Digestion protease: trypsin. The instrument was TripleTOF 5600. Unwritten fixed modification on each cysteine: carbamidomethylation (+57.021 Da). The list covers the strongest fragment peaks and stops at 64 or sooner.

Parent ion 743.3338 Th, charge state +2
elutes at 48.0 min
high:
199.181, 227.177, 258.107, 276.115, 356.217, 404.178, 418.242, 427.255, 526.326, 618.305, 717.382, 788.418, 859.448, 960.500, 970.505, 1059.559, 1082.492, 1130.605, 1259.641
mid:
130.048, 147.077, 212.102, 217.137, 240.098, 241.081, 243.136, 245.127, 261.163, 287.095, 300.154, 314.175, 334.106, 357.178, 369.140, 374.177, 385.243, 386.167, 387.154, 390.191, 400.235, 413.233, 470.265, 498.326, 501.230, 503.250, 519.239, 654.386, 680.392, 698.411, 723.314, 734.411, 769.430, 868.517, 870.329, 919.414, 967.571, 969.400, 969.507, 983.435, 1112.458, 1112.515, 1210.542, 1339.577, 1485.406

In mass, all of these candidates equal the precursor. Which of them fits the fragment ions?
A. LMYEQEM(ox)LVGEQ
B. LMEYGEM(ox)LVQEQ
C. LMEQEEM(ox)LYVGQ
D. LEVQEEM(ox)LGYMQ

Candidate B. The b and y ions that match come to 4 for A, 11 for B, 3 for C and 4 for D.

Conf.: 99%
Fragment assignments:
* 130.048 = y1-NH3
* 147.077 = y1
* 217.137 = a2
* 258.107 = y2-H2O
* 276.115 = y2
* 334.106 = int. GEM(ox)
* 357.178 = int. VQE
* 374.177 = b3
* 386.167 = y3-H2O
* 387.154 = y3-NH3
* 404.178 = y3
* 470.265 = int. LVQE
* 503.250 = y4
* 723.314 = b6
* 870.329 = b7
* 983.435 = b8
* 1082.492 = b9
* 1210.542 = b10
* 1339.577 = b11